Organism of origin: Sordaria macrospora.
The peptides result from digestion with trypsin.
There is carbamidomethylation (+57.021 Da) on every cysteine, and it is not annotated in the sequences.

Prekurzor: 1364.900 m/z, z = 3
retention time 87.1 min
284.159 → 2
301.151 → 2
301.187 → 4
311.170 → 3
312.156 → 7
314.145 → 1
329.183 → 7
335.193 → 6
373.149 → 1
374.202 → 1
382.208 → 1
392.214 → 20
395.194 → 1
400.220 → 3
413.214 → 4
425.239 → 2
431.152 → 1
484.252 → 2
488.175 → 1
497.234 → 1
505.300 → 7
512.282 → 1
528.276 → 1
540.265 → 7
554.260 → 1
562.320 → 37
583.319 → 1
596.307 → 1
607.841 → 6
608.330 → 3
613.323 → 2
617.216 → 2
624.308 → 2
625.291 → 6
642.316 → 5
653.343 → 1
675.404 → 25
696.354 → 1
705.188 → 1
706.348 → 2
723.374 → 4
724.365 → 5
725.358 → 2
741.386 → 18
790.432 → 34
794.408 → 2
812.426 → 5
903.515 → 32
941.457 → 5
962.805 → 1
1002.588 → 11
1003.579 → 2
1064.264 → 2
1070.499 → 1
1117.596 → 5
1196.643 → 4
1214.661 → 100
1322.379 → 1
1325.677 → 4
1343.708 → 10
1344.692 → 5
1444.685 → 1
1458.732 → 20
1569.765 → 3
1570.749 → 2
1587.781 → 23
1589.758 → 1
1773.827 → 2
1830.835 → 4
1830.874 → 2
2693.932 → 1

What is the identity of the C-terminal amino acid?
That is lysine (K).

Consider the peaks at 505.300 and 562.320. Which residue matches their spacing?
The gap amounts to 57.020; the matching residue is glycine (G) at residue mass 57.021.

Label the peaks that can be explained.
{"y3 +STK": 335.193, "y4 +G": 392.214, "y5 +L": 505.300, "y6 +G": 562.320, "y7 +L": 675.404, "y8 +D": 790.432, "y9 +L": 903.515, "y10 +V": 1002.588, "y11 +D": 1117.596, "y12 +P": 1214.661, "y12^2": 607.841, "y13 +E": 1343.708, "y14 +D": 1458.732, "y15 +E": 1587.781, "y16 +W": 1773.827, "y17 +G": 1830.874, "b4": 329.183, "b5 +A": 400.220, "b6 +Q": 528.276, "b7 +N": 642.316, "b8 +V": 741.386, "b9 +A": 812.426, "b10 +E": 941.457, "b11 +E": 1070.499, "y4-H2O": 374.202, "y12-H2O": 1196.643, "y13-H2O": 1325.677, "y15-H2O": 1569.765, "y15-NH3": 1570.749, "b4-H2O": 311.170, "b5-H2O": 382.208, "b7-H2O": 624.308, "b7-NH3": 625.291, "b8-H2O": 723.374, "b8-NH3": 724.365, "b9-H2O": 794.408, "a4": 301.187, "internal PDV": 312.156, "internal AQN": 314.145, "internal EGW": 373.149, "internal VAQN": 413.214, "internal PDVL": 425.239, "internal DEGW": 488.175, "internal PDVLD": 540.265}

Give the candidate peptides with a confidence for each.
1. SAAVAQNVAEEEDDDDDEDDEGWEDEPDVLDLGLGSTK (0.99)

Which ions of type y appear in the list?
y3, y4, y5, y6, y7, y8, y9, y10, y11, y12, y13, y14, y15, y16 and y17.